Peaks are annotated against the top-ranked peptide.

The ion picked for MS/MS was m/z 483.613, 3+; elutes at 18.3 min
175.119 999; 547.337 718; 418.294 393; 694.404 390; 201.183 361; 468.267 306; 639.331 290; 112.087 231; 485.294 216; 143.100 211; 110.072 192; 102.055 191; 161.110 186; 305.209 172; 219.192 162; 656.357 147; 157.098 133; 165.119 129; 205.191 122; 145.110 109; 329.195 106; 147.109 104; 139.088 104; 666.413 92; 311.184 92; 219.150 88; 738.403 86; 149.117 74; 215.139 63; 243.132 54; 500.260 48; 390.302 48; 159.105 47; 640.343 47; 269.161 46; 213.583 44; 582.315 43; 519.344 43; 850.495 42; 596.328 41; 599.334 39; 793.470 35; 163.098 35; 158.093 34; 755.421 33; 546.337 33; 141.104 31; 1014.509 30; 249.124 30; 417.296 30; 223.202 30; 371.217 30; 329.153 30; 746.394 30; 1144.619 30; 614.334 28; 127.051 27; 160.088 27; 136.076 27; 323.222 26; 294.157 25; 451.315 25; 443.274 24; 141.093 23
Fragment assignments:
ion	m/z
y1	175.119
y4	485.294
y5	599.334
y6	656.357
y7	755.421
b1	418.294
b2	547.337
b3	694.404
b4	793.470
b5	850.495
y1-NH3	158.093
y3-NH3	371.217
y4-NH3	468.267
y5-NH3	582.315
y6-NH3	639.331
y7-NH3	738.403
y9-NH3	1014.509
a1	390.302
a2	519.344
a3	666.413
int. VG	157.098
int. PGR	311.184
imm(E)	102.055
imm(R-NH3)	112.087
tag ion	305.209
Possible sequences:
- (+304.21)-LEFVGNPGRR (99%)
PTMs: an iTRAQ 8-plex tag on the N-terminus
Explained intensity: 63%
Cleavages seen: 7 of 9
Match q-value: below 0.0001
Residues whose order the peaks leave open: P7-R9

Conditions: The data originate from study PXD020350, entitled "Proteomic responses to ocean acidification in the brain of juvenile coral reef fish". The sample derives from Acanthochromis polyacanthus. Sample conditions: material: whole brain; time: juvenile, 5 weeks old; extract: protein, tryptic peptides, SCX fractionated; mixed channels: control and elevated CO2 (short-term, long-term, inter-generational) for sensitive and tolerant parental phenotypes. The protease used was trypsin. The experiment used Q Exactive HF as its mass spectrometer.